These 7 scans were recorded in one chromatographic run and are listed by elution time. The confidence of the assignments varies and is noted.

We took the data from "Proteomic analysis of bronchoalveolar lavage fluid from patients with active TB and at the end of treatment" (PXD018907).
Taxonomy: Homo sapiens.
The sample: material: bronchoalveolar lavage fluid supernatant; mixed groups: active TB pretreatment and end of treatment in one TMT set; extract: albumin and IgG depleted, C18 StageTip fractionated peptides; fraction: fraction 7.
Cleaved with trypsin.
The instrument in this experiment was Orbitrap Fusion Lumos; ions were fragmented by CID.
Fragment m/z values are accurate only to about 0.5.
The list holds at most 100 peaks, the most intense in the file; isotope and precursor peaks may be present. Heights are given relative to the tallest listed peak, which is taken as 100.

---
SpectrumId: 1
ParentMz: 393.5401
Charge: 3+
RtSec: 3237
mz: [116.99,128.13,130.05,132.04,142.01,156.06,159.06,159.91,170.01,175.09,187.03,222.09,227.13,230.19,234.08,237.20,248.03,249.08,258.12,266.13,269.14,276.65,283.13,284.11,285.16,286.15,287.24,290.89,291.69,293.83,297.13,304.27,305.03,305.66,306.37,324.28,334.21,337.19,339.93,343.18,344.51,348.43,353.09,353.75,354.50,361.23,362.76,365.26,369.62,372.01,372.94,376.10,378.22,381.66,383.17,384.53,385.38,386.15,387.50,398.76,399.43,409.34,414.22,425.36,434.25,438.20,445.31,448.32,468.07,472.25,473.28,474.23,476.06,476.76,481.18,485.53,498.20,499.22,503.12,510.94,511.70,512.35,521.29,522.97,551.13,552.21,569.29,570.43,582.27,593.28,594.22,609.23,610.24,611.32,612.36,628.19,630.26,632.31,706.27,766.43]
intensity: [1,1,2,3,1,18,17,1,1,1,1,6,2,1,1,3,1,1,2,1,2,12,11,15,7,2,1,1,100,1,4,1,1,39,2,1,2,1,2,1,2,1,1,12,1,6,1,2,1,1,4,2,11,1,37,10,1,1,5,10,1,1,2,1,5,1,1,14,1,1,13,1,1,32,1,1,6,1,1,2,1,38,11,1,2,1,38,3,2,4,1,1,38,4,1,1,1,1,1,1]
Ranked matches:
1. (tmt)-GWHWVGAH [0.99]
Source protein: N-acetylmuramoyl-L-alanine amidase (PGLYRP2, Q96PD5)
Protein positions: 462-469
Precursor neutral mass: 1177.598 Da
Fragment assignments: 305.66 (b3++), 610.24 (b3), 569.29 (y5), 512.35 (b7++), 383.17 (y4), 476.76 (b6++), 156.06 (y1), 159.06 (W immonium), 284.11 (y3), 448.32 (b5++), 473.28 (b2), 353.75 (y6++), 398.76 (b4++), 387.50 (precursor-H2O+++), 611.32 (b3 isotope), 570.43 (y5 isotope), 474.23 (b2 isotope)

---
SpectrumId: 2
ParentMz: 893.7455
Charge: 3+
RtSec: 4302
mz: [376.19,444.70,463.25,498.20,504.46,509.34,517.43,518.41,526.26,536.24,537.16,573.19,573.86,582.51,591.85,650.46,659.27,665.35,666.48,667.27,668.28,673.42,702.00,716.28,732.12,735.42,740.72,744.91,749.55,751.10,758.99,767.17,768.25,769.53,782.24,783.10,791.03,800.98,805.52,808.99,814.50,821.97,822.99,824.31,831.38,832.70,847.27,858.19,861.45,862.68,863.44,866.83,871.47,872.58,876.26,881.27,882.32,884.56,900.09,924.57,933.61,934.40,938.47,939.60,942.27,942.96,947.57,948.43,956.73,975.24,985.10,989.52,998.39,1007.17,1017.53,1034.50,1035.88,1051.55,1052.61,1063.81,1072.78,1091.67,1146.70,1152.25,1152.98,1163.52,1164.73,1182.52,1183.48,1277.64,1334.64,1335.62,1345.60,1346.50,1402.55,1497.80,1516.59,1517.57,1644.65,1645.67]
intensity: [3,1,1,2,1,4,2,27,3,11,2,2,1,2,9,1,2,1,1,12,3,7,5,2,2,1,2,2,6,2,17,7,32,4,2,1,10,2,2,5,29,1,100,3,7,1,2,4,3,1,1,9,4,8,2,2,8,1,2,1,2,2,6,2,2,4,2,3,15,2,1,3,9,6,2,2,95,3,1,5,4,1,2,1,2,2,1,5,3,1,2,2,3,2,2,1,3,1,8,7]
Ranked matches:
1. (tmt)-MHSM(ox)N(deam)GFMYGNQPGLTMC(cam)K(tmt) [0.85]
2. (tmt)-M(ox)HSMN(deam)GFMYGNQPGLTMC(cam)K(tmt) [0.10]
Source protein: Ceruloplasmin (CP, P00450)
Protein positions: 620-638
Precursor neutral mass: 2678.215 Da
Fragment assignments (first sequence): 822.99 (b12++), 768.25 (y4), 518.41 (y7++), 758.99 (b11++), 956.73 (b15++), 667.27 (y3), 536.24 (y2), 591.85 (b8++), 998.39 (b16-NH3++ or b16-H2O++), 1644.65 (b12), 1645.67 (b12 isotope), 673.42 (b9++), 749.55 (y11++), 938.47 (y6), 702.00 (b10++), 1182.52 (b8), 871.47 (b13++), 1051.55 (b7), 1516.59 (b11), 376.19 (y1), 1345.60 (b9), 1183.48 (b8 isotope), 526.26 (b7++), 668.28 (y3 isotope), 537.16 (y2 isotope), 1163.52 (y8), 1334.64 (y10), 847.27 (b5), 1402.55 (b10), 939.60 (y6 isotope), 1346.50 (b9 isotope), 1335.62 (y10 isotope), 1517.57 (b11 isotope), 1052.61 (b7 isotope), 1277.64 (y9)

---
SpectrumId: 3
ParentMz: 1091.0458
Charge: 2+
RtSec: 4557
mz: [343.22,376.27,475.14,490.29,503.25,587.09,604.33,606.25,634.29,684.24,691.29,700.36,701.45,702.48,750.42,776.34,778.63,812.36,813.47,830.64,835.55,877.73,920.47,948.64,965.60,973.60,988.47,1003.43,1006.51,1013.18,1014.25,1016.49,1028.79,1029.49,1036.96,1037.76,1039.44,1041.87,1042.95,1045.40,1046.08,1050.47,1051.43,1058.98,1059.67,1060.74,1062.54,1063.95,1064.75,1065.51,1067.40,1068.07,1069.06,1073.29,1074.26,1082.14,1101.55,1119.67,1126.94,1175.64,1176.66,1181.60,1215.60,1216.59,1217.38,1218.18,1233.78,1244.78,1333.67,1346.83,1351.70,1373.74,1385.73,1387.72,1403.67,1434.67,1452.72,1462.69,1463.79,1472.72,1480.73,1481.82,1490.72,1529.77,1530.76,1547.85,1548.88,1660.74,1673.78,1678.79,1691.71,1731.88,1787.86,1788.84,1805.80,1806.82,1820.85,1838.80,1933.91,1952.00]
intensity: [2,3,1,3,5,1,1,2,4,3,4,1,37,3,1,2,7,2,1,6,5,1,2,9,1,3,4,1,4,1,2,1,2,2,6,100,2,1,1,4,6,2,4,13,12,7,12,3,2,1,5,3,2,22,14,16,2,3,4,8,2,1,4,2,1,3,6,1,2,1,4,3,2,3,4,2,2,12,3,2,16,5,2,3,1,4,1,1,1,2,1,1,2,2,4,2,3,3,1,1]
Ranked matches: none found
Precursor neutral mass: 2180.077 Da

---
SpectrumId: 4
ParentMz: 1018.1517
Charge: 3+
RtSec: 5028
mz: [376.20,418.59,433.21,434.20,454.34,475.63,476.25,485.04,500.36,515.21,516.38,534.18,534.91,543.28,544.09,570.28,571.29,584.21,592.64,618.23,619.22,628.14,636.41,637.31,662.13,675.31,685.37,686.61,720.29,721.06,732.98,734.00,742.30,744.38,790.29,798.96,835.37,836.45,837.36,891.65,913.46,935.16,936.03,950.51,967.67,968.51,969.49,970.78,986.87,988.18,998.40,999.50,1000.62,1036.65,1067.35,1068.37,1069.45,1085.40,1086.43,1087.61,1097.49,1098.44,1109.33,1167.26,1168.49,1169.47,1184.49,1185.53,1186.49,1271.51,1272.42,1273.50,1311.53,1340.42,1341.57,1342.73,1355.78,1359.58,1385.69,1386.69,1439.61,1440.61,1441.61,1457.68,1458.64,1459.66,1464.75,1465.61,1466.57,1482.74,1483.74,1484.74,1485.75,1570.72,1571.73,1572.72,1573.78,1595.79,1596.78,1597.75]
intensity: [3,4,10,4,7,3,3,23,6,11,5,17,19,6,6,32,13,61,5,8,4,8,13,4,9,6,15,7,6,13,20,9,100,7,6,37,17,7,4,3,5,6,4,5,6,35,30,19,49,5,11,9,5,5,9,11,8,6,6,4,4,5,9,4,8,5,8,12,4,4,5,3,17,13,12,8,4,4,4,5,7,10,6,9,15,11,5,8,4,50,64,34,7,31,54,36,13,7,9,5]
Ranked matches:
1. (tmt)-DLC(cam)GC(cam)YSVSSVLPGC(cam)AEPWN(deam)HGK(tmt) [0.95]
Source protein: Immunoglobulin heavy constant alpha 1 (IGHA1, P01876)
Protein positions: 178-200
Precursor neutral mass: 3051.433 Da
Fragment assignments: 742.30 (y11++), 1482.74 (y11), 968.51 (y6), 570.28 (y3), 1570.72 (b12), 485.04 (y6++), 732.98 (y11-H2O++), 835.37 (b5), 1311.53 (y9-NH3), 685.37 (y4), 636.41 (b9++), 571.29 (y3 isotope), 1068.37 (b7-NH3), 998.40 (b6), 433.21 (y2), 1457.68 (b11), 1067.35 (b7-H2O), 1596.78 (y12 isotope), 1168.49 (y8), 618.23 (b3), 1069.45 (b7-NH3 isotope), 1595.79 (y12), 836.45 (b5 isotope), 1439.61 (b11-H2O), 720.29 (b11-H2O++), 675.31 (b4), 1085.40 (b7), 935.16 (y15++), 1169.47 (y8 isotope), 950.51 (y6-H2O), 1385.69 (y10), 1097.49 (y7), 1271.51 (b9), 619.22 (b3 isotope), 376.20 (y1), 891.65 (y14++)

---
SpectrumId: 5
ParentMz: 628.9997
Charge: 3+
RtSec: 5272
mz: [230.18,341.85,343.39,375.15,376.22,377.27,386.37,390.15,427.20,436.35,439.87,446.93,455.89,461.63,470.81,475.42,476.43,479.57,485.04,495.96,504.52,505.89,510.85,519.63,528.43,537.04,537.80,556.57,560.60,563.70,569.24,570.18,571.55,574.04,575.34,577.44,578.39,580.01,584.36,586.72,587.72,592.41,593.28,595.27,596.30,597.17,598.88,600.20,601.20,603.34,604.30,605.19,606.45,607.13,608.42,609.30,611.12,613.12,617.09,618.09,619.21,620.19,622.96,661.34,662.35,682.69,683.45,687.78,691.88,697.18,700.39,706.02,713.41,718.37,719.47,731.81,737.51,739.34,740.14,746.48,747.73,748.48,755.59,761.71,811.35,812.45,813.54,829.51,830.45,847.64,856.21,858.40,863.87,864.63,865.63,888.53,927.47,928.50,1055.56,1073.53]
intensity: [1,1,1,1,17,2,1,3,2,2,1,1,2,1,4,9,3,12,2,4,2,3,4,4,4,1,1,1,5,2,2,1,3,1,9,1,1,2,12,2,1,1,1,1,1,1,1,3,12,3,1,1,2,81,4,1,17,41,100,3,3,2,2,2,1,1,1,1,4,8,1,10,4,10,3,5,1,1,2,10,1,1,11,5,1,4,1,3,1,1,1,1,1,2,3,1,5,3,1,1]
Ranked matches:
1. (tmt)-C(cam)PLLVDSEGWVK(tmt) with an aluminium ion in place of three protons (+23.958 Da) (unlocalised) [0.40]
2. none of these [0.60]
Precursor neutral mass: 1883.977 Da
Fragment assignments: 613.12 (b9++), 376.22 (y1), 584.36 (b8++), 479.57 (y6++), 755.59 (b11++), 718.37 (y4), 706.02 (b10++), 746.48 (b11-H2O++), 575.34 (b8-H2O++), 475.42 (y2), 697.18 (b10-H2O++ or b10-NH3++), 927.47 (b6), 713.41 (b4), 812.45 (b5), 719.47 (y4 isotope), 476.43 (y2 isotope), 928.50 (b6 isotope), 390.15 (b1), 600.20 (b3), 661.34 (y3), 377.27 (y1 isotope), 813.54 (b5 isotope), 662.35 (y3 isotope)

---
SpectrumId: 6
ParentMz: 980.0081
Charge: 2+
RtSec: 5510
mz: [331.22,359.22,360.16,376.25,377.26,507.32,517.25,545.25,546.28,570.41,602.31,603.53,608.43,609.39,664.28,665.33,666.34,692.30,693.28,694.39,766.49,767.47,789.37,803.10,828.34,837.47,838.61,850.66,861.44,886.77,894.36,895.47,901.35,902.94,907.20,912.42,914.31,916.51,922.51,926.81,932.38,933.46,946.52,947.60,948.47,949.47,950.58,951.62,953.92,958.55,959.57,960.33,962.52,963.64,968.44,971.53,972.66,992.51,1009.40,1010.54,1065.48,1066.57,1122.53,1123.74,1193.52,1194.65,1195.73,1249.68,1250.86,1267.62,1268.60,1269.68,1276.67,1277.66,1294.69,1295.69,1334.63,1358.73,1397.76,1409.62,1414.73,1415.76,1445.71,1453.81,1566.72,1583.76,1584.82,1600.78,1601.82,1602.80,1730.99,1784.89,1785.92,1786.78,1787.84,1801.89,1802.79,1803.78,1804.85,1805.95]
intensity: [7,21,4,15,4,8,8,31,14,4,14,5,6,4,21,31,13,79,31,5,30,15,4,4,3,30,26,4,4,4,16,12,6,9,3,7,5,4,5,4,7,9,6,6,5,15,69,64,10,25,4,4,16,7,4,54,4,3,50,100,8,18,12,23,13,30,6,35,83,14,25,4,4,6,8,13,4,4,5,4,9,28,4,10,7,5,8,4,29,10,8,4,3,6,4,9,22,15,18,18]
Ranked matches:
1. (tmt)-EWFW(ox)DLATGTMK(tmt) [0.90]
Source protein: Hemopexin (HPX, P02790)
Protein positions: 167-178
Precursor neutral mass: 1958.002 Da
Fragment assignments: 692.30 (b3), 950.58 (y7), 1009.40 (b5), 693.28 (b3 isotope), 665.33 (y4), 545.25 (b2), 837.47 (y6), 766.49 (y5), 359.22 (b1), 664.28 (a3), 894.36 (b4), 376.25 (y1), 767.47 (y5 isotope), 546.28 (b2 isotope), 1267.62 (y9), 666.34 (y4 isotope), 1193.52 (b7), 1122.53 (b6), 933.46 (y7-NH3), 1414.73 (y10), 1065.48 (y8), 507.32 (y2), 1294.69 (b8), 517.25 (a2), 331.22 (a1), 1566.72 (b11-NH3), 608.43 (y3), 1397.76 (y10-NH3), 377.26 (y1 isotope), 1600.78 (y11), 360.16 (b1 isotope), 1334.63 (b9-NH3), 1276.67 (b8-H2O)

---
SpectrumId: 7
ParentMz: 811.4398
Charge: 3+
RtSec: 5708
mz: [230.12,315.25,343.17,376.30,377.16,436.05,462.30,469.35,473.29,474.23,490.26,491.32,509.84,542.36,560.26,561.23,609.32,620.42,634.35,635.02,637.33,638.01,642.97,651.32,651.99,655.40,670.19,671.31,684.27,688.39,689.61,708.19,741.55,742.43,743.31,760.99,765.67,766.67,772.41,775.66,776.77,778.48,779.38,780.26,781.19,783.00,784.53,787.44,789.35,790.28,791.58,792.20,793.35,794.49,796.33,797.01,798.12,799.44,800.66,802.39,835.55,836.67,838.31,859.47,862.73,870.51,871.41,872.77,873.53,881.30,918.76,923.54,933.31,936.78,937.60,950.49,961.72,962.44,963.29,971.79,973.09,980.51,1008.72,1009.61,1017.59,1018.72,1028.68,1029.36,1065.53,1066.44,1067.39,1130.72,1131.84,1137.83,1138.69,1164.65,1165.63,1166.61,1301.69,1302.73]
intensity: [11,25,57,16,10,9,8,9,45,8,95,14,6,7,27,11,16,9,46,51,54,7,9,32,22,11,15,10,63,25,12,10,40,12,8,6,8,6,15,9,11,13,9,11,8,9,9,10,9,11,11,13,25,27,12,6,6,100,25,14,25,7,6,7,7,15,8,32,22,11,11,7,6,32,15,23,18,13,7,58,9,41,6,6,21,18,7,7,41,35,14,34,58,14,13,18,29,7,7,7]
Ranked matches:
1. (tmt)-FLPPDAFIHVDDFQSPK(tmt) as its M+1 isotope [0.99]
Precursor neutral mass: 2431.298 Da (M+1 peak)
Fragment assignments: 799.44 (b5), 490.26 (b2), 684.27 (b10++ or b4), 971.79 (y15++), 634.35 (b9++), 473.29 (y2), 1065.53 (y7), 741.55 (b11++), 1066.44 (y7 isotope), 1130.72 (b8), 872.77 (b13++), 936.78 (b14++), 651.32 (y9++), 560.26 (y3), 688.39 (y4), 835.55 (y5), 950.49 (y6), 1017.59 (b7), 1164.65 (y8), 376.30 (y1), 870.51 (b6), 491.32 (b2 isotope), 561.23 (y3 isotope), 708.19 (y10++), 462.30 (a2), 474.23 (y2 isotope), 871.41 (b6 isotope), 836.67 (y5 isotope), 1028.68 (b16++), 1301.69 (y9), 542.36 (y3-H2O), 1302.73 (y9 isotope)